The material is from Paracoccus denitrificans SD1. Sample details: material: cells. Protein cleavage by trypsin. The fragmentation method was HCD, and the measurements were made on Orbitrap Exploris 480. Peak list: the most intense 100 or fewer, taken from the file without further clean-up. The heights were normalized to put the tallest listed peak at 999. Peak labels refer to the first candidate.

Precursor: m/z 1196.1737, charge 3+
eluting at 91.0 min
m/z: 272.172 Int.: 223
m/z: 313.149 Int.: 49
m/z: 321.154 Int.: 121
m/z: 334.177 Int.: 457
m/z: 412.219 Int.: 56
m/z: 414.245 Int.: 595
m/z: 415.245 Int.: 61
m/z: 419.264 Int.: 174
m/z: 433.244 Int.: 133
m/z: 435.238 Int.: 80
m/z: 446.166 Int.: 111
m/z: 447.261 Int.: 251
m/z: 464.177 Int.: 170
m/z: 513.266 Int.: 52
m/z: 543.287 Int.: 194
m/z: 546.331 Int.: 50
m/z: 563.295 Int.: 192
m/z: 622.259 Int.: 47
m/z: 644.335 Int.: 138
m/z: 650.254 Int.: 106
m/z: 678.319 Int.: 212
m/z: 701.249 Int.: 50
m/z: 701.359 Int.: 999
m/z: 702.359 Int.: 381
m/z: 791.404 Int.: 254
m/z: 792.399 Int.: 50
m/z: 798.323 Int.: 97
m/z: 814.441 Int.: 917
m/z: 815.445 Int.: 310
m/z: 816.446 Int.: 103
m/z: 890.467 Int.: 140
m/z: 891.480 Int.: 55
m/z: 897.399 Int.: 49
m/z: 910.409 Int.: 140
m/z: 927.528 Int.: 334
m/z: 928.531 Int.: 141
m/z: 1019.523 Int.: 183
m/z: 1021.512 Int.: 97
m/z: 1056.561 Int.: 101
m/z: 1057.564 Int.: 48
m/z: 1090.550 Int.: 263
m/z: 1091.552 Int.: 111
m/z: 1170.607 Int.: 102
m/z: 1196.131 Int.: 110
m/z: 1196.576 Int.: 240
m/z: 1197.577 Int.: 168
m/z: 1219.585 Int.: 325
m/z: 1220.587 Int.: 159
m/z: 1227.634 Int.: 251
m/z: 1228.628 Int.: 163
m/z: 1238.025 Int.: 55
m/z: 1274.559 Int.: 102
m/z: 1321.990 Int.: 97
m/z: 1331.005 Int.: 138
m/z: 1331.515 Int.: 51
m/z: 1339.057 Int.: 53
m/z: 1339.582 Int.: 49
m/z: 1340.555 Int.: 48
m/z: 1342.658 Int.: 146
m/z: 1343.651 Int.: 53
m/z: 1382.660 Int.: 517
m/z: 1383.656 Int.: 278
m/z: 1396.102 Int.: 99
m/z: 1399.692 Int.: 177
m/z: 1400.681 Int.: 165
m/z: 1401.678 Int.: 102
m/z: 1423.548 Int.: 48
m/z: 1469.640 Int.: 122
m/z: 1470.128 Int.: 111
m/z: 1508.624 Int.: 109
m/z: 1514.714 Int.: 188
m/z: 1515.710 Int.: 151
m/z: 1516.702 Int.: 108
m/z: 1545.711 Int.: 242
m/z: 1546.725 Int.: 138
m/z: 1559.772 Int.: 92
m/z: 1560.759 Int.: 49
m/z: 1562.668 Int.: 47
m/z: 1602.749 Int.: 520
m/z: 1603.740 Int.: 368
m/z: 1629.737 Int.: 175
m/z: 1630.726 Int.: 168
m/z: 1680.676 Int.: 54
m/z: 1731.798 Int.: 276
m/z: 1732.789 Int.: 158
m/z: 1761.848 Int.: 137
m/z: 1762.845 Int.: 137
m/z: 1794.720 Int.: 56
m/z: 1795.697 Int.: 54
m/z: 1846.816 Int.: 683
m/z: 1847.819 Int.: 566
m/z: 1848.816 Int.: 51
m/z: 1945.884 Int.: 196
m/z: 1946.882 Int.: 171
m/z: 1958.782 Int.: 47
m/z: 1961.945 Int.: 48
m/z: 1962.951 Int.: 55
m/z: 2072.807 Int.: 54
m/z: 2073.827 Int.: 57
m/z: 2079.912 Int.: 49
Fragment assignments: 414.245: y4, 543.287: y5, 644.335: y6, 701.359: y7, 814.441: y8, 927.528: y9, 1056.561: y10, 1170.607: y11, 1227.634: y12, 1342.658: y13, 1399.692: y14, 1514.714: y15, 1629.737: y16, 1238.025: y24 2+, 1339.057: y26 2+, 464.177: b5, 650.254: b6, 910.409: b8, 1508.624: b14, 1680.676: b16, 1794.720: b17, 2072.807: b19, 1382.660: y14-NH3, 446.166: b5-H2O, 1321.990: b25-NH3 2+, 622.259: a6, 415.245: y4 isotope, 702.359: y7 isotope, 815.445: y8 isotope, 816.446: y8 2nd isotope, 928.531: y9 isotope, 1057.564: y10 isotope, 1228.628: y12 isotope, 1343.651: y13 isotope, 1383.656: y14-NH3 isotope, 1515.710: y15 isotope, 1516.702: y15 2nd isotope, 2073.827: b19 isotope
Putative peptide: SGGFDWFIMAHGSDGDNYDN(+0.98)GDGNEILGTEPAAR
Estimated confidence: very strong
Chemical formula: C153H216N42O57S
Precursor mass error: -0.6 ppm
Share of listed intensity explained: 44%
Order not shown by the fragments: S1-D5, F7-I8, M9-A10, H11-D14, G15-D16, P31-R34